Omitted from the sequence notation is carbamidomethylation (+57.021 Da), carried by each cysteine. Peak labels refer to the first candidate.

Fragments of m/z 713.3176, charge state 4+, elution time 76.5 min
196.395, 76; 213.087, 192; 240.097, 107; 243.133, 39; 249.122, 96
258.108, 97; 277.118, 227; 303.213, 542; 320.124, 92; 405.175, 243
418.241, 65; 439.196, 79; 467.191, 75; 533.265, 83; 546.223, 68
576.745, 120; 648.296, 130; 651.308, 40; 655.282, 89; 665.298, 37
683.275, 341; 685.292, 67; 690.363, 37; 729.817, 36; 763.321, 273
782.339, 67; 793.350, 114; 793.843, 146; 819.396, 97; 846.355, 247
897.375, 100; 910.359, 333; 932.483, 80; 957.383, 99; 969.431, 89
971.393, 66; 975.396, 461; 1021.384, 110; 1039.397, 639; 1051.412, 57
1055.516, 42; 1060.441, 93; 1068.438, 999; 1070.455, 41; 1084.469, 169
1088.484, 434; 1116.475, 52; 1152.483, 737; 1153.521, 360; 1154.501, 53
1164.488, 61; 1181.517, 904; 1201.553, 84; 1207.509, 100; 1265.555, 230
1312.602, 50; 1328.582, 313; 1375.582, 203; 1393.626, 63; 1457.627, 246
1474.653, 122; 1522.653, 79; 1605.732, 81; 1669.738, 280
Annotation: {"303.213": "y2", "418.241": "y3", "533.265": "y4", "648.296": "y5", "763.321": "y6", "910.359": "y7", "1039.397": "y8", "1152.483": "y9", "576.745": "y9 2+", "1265.555": "y10", "1393.626": "y11", "1522.653": "y12", "1669.738": "y13", "213.087": "b2", "546.223": "b5", "683.275": "b6", "782.339": "b7", "897.375": "b8", "1068.438": "b10", "1181.517": "b11", "1328.582": "b12", "1457.627": "b13", "793.350": "b14 2+", "846.355": "y7-CH4SO", "975.396": "y8-CH4SO", "1021.384": "y8-H2O", "1088.484": "y9-CH4SO", "1605.732": "y13-CH4SO", "1051.412": "b10-NH3", "1164.488": "b11-NH3", "655.282": "a6", "1153.521": "a11", "240.097": "int(EQ-H2O)", "243.133": "int(LE)", "249.122": "int(FE-CO)", "258.108": "int(EQ)", "277.118": "int(FE)", "320.124": "int(DFG)", "405.175": "int(FEQ)"}
Interpretation: PDFGEHVDNGIFEQILEM(ox)DDDDKR - near certain
Mods: oxidation on M18
Formula: C121H180N32O46S
Theoretical neutral mass: 2849.2450 Da
Mass error: -1.3 ppm
Cleavage: one end was not made by the enzyme
Order not fixed by the main ion series: P1-D2, F3-E5, N9-G10, K23-R24

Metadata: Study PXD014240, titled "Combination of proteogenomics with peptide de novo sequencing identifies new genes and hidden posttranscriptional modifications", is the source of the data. Organism(s): Sordaria macrospora. The sample: strain: R19027 (wild type); genotype: wild type; genome: PRJNA391581; material: mycelium; time: 7 days; medium: BMM liquid medium; method: trypsin digestion, pH 8. The protease used was trypsin.